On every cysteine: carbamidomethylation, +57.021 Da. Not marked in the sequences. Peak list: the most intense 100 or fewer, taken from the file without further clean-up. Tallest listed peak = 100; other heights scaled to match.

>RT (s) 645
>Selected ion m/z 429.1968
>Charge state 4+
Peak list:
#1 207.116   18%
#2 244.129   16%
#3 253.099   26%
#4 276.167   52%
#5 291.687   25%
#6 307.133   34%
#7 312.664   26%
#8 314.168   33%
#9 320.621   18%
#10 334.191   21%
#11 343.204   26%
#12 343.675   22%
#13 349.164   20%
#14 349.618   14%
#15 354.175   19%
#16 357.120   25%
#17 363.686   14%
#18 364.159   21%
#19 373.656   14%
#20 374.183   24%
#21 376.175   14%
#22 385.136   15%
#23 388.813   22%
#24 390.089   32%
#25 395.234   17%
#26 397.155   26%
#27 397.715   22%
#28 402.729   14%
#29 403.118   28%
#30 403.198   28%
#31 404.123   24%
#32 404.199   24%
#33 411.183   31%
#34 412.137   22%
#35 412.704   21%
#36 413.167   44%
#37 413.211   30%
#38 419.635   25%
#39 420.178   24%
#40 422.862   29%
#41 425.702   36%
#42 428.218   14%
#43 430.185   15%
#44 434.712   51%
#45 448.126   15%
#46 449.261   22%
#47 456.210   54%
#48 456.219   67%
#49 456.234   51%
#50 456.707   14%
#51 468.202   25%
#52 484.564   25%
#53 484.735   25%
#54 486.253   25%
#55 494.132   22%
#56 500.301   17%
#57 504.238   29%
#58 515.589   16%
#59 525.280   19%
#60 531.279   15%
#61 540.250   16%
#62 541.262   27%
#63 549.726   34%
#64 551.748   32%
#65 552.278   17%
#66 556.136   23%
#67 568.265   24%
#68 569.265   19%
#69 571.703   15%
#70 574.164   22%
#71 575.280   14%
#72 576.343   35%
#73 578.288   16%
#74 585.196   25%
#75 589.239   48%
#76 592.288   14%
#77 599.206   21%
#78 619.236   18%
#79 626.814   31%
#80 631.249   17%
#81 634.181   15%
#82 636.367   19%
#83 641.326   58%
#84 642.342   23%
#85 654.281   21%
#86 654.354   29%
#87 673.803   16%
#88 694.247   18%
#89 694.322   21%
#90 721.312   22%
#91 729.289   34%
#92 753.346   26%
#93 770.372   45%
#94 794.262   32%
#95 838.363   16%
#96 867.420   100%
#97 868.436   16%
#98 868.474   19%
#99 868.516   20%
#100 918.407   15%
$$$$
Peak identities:
- 413.211: y3 +HEK
- 641.326: y5 +EV
- 770.372: y6 +E
- 867.420: y7 +P
- 484.735: y8^2+ +T
- 343.204: b3 +VDK
- 373.656: b6^2+ +ENC
- 753.346: y6-17
- 425.702: y7-17^2+
- 568.265: b5-18
- 729.289: b6-17
First choice: VDKENCTPEEVHEK
Certainty: 90%
Other contenders: nothing close
Modified residues: only the fixed ones; Elemental formula: C70H112N20O28S; Matched intensity: 16%; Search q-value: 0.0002; Precursor neutral mass: 1712.758 Da

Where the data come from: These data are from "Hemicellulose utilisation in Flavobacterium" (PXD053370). The sample was sourced from Flavobacterium sp. F52. Conditions of this sample: strain: DSM2064 (UW101); material: whole cells; medium: minimal A medium with xyloglucan. Cleavage enzyme: trypsin. Acquired on Orbitrap Fusion.